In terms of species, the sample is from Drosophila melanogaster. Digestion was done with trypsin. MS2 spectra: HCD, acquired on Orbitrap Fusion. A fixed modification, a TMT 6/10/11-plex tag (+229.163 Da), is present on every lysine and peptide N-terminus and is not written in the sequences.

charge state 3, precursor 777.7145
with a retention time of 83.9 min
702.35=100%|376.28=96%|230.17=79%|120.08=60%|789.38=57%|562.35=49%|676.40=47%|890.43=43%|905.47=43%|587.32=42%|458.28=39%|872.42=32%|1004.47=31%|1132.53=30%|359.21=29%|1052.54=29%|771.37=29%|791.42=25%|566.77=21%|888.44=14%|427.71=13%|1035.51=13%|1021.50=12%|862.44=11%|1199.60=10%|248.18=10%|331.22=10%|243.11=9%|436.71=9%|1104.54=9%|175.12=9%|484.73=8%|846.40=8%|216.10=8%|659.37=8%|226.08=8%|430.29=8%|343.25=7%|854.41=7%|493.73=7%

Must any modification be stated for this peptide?
No, nothing to report.

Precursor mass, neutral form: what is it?
By the relation M = (m/z − 1.00728) × 3, M is 2330.122 Da.

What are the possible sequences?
{"EVEDSTNQFFNDNWK": 0.99}

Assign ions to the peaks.
702.35 [b4], 376.28 [y1], 230.17 [intact tag], 120.08 [F immonium], 789.38 [b5], 562.35 [y2], 676.40 [y3], 890.43 [b6], 905.47 [y5], 587.32 [b3], 458.28 [b2], 872.42 [b6-H2O], 1004.47 [b7], 1132.53 [b8], 359.21 [b1], 1052.54 [y6], 771.37 [b5-H2O], 791.42 [y4], 888.44 [y5-NH3], 1035.51 [y6-NH3], 862.44 [a6], 1199.60 [y7], 331.22 [a1], 243.11 [internal NQ], 1104.54 [a8], 216.10 [internal TN], 659.37 [y3-NH3], 430.29 [a2]

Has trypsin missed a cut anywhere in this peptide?
No missed cleavages.

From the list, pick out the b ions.
b1, b2, b3, b4, b5, b6, b7 and b8.

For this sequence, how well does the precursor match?
The m/z calculates to 777.7146, so the error is -0.2 ppm.

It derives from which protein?
IP09938p (Jhbp11, Q9VB77), residues 204 to 218.